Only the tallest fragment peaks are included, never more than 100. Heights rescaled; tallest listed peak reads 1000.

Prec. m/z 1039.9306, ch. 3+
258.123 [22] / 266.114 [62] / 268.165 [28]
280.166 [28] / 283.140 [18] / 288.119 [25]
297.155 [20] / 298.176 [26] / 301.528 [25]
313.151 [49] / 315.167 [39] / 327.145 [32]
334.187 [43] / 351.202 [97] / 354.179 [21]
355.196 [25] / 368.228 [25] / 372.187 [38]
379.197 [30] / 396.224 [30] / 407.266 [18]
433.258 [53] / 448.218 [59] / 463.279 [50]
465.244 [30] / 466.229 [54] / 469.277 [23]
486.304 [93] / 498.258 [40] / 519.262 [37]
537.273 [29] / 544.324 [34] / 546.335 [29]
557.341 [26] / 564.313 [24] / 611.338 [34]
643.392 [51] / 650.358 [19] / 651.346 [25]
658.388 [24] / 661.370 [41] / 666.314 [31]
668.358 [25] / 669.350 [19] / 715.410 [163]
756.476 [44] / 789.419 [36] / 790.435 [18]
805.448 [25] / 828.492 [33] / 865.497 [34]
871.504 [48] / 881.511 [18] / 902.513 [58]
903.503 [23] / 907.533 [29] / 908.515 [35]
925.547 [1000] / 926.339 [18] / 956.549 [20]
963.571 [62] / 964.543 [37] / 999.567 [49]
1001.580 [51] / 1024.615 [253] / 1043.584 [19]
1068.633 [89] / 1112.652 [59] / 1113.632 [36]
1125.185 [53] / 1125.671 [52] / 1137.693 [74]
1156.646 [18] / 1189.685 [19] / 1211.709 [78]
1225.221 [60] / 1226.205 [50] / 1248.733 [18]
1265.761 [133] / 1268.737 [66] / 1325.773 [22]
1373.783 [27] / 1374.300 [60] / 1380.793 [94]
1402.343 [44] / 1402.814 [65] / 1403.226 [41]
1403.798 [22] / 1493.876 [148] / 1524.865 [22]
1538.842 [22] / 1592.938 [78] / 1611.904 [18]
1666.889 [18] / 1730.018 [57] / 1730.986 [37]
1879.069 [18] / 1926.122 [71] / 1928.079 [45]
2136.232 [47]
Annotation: y4 = 486.304; y5 +A = 557.341; y6 +T = 658.388; y7 +G = 715.410; y8 +I = 828.492; y9 +P = 925.547; y9 2+ = 463.279; y10 +V = 1024.615; y11 +I = 1137.693; y12 +Q = 1265.761; y13 +D = 1380.793; y14 +L = 1493.876; y15 +V = 1592.938; y16 +H = 1730.018; y16 2+ = 865.497; y18 +PV = 1926.122; y18 2+ = 963.571; y20 +PL = 2136.232; y20 2+ = 1068.633; y21 2+ +L = 1125.185; y22 2+ +E = 1189.685; y23 2+ +A = 1225.221; y24 2+ +S = 1268.737; y26 2+ +PL = 1373.783; b3 +SVQ = 315.167; b4 +G = 372.187; b7 +PLS = 669.350; y4-NH3 = 469.277; y9-H2O = 907.533; y9-NH3 = 908.515; y12-NH3 = 1248.733; b3-H2O = 297.155; b4-H2O = 354.179; b6-H2O = 564.313; b7-H2O = 651.346; int GPL = 268.165; int PLS-H2O = 280.166; int QGP = 283.140; int SAE = 288.119; int PLS = 298.176; int PVH = 334.187; int GPLS = 355.196; int QGPL = 396.224; int PLPV = 407.266; int PVHV = 433.258; int HVLD = 465.244; int PLSAE = 498.258; int PLPVH = 544.324; int PLSAEL = 611.338; int PLPVHV = 643.392; int PVHVLD = 661.370
Candidate sequences: {"SVQGPLSAELPLPVHVLDQIVPIGTAPLTR": "99%"}
Modifications: none
Chemical formula: C142H237N37O41
Calculated monoisotopic mass: 3116.7598 Da
Observed mass: 3116.770 Da

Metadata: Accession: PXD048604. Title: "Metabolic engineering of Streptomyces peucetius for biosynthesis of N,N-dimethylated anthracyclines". The material is from Streptomyces peucetius subsp. caesius. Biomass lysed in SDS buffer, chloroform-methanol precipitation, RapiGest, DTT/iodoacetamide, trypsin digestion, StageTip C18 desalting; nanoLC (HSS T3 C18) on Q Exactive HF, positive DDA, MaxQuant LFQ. Proteins were proteolysed with trypsin. How were the spectra acquired? On Q Exactive HF, using HCD.